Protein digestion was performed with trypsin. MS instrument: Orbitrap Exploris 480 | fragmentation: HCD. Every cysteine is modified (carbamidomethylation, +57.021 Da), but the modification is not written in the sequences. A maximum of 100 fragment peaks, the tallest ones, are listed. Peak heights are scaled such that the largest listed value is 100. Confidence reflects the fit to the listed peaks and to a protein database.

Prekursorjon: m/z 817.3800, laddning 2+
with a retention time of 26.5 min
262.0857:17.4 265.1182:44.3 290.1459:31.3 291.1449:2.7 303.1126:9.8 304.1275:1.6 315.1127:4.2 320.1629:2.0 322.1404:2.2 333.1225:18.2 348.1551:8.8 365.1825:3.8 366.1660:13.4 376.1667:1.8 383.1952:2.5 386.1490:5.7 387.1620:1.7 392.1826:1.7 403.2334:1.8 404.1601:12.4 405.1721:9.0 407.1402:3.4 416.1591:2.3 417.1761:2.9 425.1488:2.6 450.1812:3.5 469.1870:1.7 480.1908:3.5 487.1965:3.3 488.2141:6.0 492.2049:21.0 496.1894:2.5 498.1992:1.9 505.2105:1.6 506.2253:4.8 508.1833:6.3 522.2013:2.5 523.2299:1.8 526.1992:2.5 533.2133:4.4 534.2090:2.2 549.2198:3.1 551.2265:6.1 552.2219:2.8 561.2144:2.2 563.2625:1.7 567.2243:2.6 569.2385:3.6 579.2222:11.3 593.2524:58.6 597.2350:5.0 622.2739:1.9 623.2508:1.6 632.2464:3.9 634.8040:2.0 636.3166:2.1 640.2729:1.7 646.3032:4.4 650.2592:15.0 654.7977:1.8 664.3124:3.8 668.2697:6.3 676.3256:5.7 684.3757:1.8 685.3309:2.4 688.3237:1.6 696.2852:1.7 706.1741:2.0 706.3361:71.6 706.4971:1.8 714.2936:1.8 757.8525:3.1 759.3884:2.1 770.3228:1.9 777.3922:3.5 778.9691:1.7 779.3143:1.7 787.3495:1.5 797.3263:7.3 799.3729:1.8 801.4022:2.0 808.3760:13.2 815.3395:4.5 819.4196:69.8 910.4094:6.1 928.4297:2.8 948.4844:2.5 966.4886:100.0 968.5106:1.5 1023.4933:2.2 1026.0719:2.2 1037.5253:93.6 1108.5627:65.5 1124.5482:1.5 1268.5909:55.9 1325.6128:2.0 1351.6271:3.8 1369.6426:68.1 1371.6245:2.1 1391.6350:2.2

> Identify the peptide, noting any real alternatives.
TYTCAAFLLTSDDR [99%]

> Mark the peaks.
966.4886 is y8 | 1037.5253 is y9 | 706.3361 is y6 | 819.4196 is y7 | 1369.6426 is y12 | 1108.5627 is y10 | 593.2524 is y5 | 1268.5909 is y11 | 265.1182 is b2 | 290.1459 is y2 | 492.2049 is y4 | 333.1225 is internal-TCA | 262.0857 is internal-TC | 650.2592 is b6-H2O | 366.1660 is b3 | 808.3760 is precursor-H2O 2+ | 404.1601 is internal-TCAA | 579.2222 is b5-H2O | 303.1126 is internal-CAA | 405.1721 is y3 | 348.1551 is b3-H2O | 797.3263 is b7-H2O | 668.2697 is b6 | 508.1833 is b4-H2O | 910.4094 is b8-H2O | 676.3256 is y12-H2O 2+ | 597.2350 is b5 | 815.3395 is b7 | 315.1127 is internal-TCA-H2O | 1351.6271 is y12-H2O | 569.2385 is a5 | 450.1812 is internal-CAAF | 407.1402 is internal-YTC-H2O | 757.8525 is y13-H2O 2+ | 928.4297 is b8 | 425.1488 is internal-YTC | 948.4844 is y8-H2O | 496.1894 is internal-YTCA | 526.1992 is b4 | 685.3309 is y12 2+ | 1023.4933 is b9-H2O | 634.8040 is y11 2+ | 801.4022 is y7-H2O | 498.1992 is a4 | 403.2334 is internal-AAFL | 387.1620 is y3-H2O | 640.2729 is a6 | 688.3237 is y6-H2O | 787.3495 is a7 | 1124.5482 is b10-H2O

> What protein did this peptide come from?
diguanylate cyclase (HNV28_36875, A0A7Y4IR32), residues 241 to 254 (not unique: other genes encoding it, 1).

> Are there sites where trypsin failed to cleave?
No.

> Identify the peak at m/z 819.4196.
Ion y7 is the peak at m/z 819.4196: the last 7 residues (LLTSDDR), charge 1+.